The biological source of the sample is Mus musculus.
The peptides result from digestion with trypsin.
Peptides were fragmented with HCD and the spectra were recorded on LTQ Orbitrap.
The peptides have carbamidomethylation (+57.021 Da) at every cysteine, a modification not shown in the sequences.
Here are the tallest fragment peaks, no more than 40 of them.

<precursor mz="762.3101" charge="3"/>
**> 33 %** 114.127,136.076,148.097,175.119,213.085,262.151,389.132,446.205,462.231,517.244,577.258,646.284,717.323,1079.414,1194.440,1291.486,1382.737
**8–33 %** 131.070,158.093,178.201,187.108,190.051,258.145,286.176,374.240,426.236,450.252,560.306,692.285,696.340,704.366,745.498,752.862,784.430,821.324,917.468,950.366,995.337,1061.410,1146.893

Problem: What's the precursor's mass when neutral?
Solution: 2283.908 Da, i.e. (m/z − 1.00728) × 3.

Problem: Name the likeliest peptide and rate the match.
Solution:
  (+28.03)-ASVCAEAYNPDEEEDDAESR [0.90]

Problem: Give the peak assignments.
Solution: 136.076 (Imm-Y), 158.093 (y1-NH3), 175.119 (y1), 187.108 (b2), 213.085 (int. PD), 262.151 (y2), 286.176 (b3), 446.205 (b4), 462.231 (y4), 517.244 (b5), 577.258 (y5), 646.284 (b6), 692.285 (y6), 717.323 (b7), 821.324 (y7), 950.366 (y8), 1061.410 (y9-H2O), 1079.414 (y9), 1194.440 (y10), 1291.486 (y11)

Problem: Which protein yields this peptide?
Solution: cAMP-dependent protein kinase type II-beta regulatory subunit (Prkar2b, P31324), residues 111 to 130.

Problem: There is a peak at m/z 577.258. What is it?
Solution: At m/z 577.258: y5, corresponding to the last 5 residues (DAESR), charge 1+.

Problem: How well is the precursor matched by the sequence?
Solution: Calculated m/z: 762.3097; error: +0.5 ppm.

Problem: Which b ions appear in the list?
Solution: b2, b3, b4, b5, b6 and b7.